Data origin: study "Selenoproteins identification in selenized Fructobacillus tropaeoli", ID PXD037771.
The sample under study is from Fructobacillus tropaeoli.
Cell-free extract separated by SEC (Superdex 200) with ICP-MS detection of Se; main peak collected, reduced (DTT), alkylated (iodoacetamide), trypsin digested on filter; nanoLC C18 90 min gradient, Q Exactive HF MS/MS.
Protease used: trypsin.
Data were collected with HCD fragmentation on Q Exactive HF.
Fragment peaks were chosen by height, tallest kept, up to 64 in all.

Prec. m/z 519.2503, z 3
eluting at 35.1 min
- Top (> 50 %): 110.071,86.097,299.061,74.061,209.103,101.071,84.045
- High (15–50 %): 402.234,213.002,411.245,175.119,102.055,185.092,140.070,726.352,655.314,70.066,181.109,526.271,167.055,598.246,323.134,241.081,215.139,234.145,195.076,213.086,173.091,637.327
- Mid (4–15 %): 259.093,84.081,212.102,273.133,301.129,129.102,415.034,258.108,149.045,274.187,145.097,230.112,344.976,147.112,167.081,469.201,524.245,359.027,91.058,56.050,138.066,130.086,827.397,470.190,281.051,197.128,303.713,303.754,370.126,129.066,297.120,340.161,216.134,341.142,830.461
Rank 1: QTQEELTAEDHVR
Est. probability: 99%
Mods: none; Chemical formula: C63H102N20O26; Calculated monoisotopic mass: 1554.7274 Da; Matched intensity: 47%; Precursor neutral mass: 1554.729 Da
Annotation: immonium T = 74.061 | immonium E-18 = 84.045 | immonium L/I = 86.097 | a1 = 101.071 | immonium E = 102.055 | immonium H = 110.071 | y1 = 175.119 | b2-18 = 212.102 | b2-17 = 213.086 | b2 = 230.112 | y2 = 274.187 | b3-18 = 340.161 | b3-17 = 341.142 | y3 = 411.245 | b4-18 = 469.201 | b4-17 = 470.190 | y4 = 526.271 | b5-18 = 598.246 | y5 = 655.314 | y6 = 726.352 | y7 = 827.397
Further peaks fit a co-eluting peptide: HASVEIPASK/2 at m/z 519.78, with y1 = 147.112 | b2 = 209.103 | y2 = 234.145 | y4 = 402.234 | b5 = 524.245 | b6 = 637.327 | y8 = 830.461